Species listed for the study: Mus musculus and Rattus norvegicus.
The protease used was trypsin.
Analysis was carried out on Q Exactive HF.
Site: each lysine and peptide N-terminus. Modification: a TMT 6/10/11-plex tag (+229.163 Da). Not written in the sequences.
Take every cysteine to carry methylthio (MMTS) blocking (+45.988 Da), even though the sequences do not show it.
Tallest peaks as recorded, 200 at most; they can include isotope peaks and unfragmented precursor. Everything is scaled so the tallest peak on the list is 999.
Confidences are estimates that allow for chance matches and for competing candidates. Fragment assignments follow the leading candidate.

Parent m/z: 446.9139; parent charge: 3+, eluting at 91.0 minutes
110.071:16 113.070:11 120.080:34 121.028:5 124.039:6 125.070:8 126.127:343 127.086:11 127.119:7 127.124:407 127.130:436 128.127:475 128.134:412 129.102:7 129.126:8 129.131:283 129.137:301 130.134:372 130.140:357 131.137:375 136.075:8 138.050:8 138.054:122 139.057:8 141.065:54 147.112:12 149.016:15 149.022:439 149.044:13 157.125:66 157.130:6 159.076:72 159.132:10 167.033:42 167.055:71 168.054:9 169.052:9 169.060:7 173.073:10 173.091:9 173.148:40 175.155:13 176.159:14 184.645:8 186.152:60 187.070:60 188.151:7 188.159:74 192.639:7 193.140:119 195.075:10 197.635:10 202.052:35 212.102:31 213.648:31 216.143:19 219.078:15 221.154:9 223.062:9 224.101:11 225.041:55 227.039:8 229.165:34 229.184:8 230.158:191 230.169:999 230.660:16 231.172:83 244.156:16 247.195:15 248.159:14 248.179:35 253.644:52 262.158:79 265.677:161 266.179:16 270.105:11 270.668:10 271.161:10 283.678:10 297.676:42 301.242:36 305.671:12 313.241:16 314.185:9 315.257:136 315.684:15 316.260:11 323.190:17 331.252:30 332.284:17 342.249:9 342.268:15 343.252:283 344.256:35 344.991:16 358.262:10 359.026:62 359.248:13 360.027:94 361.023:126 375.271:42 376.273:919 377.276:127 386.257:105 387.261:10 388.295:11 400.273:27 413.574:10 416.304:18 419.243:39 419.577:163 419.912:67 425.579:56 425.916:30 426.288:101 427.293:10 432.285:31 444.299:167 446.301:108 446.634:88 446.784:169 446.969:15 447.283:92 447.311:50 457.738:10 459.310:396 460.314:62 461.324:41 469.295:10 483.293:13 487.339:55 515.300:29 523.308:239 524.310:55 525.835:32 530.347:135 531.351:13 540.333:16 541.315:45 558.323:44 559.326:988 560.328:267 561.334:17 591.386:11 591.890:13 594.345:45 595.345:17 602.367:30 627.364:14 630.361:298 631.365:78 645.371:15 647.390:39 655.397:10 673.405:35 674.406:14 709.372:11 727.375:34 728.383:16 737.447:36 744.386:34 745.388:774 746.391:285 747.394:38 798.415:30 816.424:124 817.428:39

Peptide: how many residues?
Residue count: 8.

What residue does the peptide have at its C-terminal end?
K, lysine.

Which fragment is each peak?
376.273 [y1 +K], 523.308 [y2 +M(+15.99)], 262.158 [y2(2+)], 594.345 [y3 +A], 297.676 [y3(2+)], 709.372 [y4 +D], 343.252 [b1 +L], 444.299 [b2 +T], 559.326 [b3 +D], 630.361 [b4 +A], 745.388 [b5 +D], 816.424 [b6 +A], 358.262 [y1-18], 359.248 [y1-17], 459.310 [y2-64], 230.158 [y2-64(2+)], 253.644 [y2-17(2+)], 530.347 [y3-64], 265.677 [y3-64(2+)], 645.371 [y4-64], 426.288 [b2-18], 541.315 [b3-18], 727.375 [b5-18], 798.415 [b6-18], 315.257 [a1], 416.304 [a2], 602.367 [a4], 425.579 [precursor-64(3+)], 159.076 [int DA-28], 187.070 [int DA], 219.078 [int AM(+15.99)], 230.169 [intact tag], 126.127 [reporter ion], 127.119 [reporter ion], 127.124 [reporter ion], 127.130 [reporter ion], 128.127 [reporter ion], 128.134 [reporter ion], 129.126 [reporter ion], 129.131 [reporter ion], 129.137 [reporter ion], 130.134 [reporter ion], 130.140 [reporter ion], 131.137 [reporter ion], 230.660 [y2-64(2+)+i], 231.172 [intact tag+i], 266.179 [y3-64(2+)+i], 316.260 [a1+i], 344.256 [b1+i], 377.276 [y1+i], 425.916 [precursor-64(3+)+i], 427.293 [b2-18+i], 460.314 [y2-64+i], 524.310 [y2+i], 531.351 [y3-64+i], 560.328 [b3+i], 561.334 [b3+2i], 595.345 [y3+i], 631.365 [b4+i], 728.383 [b5-18+i], 746.391 [b5+i], 747.394 [b5+2i], 817.428 [b6+i]

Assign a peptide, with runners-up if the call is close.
{"LTDADAM(+15.99)K": "99%"}